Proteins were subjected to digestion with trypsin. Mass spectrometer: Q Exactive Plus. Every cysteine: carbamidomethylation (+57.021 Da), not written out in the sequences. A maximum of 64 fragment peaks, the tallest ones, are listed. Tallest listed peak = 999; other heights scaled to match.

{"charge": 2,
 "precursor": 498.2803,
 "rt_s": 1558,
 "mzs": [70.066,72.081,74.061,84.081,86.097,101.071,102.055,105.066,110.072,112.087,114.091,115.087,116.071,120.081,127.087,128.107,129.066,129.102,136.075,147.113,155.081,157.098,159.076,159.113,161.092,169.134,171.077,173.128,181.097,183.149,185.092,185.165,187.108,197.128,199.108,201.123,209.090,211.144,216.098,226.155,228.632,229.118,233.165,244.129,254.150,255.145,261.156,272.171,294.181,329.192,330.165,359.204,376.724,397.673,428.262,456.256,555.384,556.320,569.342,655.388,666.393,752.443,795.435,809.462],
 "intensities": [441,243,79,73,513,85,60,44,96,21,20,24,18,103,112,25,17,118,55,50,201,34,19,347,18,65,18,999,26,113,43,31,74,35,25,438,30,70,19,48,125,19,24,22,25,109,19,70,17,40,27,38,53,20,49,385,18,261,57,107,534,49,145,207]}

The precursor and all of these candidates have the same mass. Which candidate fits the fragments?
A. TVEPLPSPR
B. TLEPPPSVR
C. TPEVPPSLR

A (TVEPLPSPR). Series b and y, matched ions: 9 for A, 0 for B and 2 for C.

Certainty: 0.99
Ion assignments: a2 at 173.128; y6 at 666.393; imm. L/I at 86.097; imm. P at 70.066; b2 at 201.123; y4 at 456.256; imm. V at 72.081; y7 at 795.435; y4^2+ at 228.632; internal-PL-CO at 183.149; y2-NH3 at 255.145; a1 at 74.061; internal-PL at 211.144; y2 at 272.171; imm. E at 102.055; y5 at 569.342; internal-PS at 185.092; y3 at 359.204; internal-PS-CO at 157.098; b3 at 330.165; imm. R-NH3 at 112.087; internal-VE at 229.118